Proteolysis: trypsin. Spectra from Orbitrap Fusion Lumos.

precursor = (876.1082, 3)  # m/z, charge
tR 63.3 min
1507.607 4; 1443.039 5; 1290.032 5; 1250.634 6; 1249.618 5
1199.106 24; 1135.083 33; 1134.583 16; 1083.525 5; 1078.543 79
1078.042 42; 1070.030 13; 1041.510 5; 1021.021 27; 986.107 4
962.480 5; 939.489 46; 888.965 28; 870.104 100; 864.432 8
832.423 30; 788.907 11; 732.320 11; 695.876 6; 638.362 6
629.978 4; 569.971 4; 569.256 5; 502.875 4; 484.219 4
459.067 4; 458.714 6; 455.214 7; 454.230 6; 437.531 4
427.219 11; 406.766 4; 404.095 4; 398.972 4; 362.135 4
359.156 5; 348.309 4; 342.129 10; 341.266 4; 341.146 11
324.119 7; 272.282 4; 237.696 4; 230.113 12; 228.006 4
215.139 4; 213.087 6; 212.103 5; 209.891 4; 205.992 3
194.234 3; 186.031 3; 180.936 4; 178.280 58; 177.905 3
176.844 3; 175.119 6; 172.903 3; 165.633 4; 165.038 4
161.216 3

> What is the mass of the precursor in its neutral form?
2625.303 Da, obtained as 3 × (m/z − 1.00728).

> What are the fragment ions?
175.119 = y1; 212.103 = b2-18; 213.087 = b2-17; 215.139 = internal-TL; 230.113 = b2; 341.146 = b3-18; 342.129 = b3-17; 359.156 = b3; 454.230 = b4-18; 455.214 = b4-17; 569.256 = b5-17; 638.362 = y10^2; 695.876 = y11^2; 732.320 = b6-17; 788.907 = y13^2; 832.423 = y14^2; 870.104 = precursor-18^3; 888.965 = y15^2; 939.489 = y16^2; 1021.021 = y17^2; 1078.042 = y18^2; 1078.543 = y18^2 isotope; 1134.583 = y19^2; 1135.083 = y19^2 isotope; 1199.106 = y20^2; 1249.618 = y21^2

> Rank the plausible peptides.
QTEINYTLSGEDRIENQFTVLR (99%)

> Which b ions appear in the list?
b2 and b3.

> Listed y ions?
y1, y10, y11, y13, y14, y15, y16, y17, y18, y19, y20 and y21.

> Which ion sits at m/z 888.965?
m/z 888.965 corresponds to y15^2, i.e. the last 15 residues (LSGEDRIENQFTVLR), charge 2+.

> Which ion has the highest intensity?
The peak at m/z 870.104 is assigned to precursor-18^3, which represents the whole peptide after loss of water.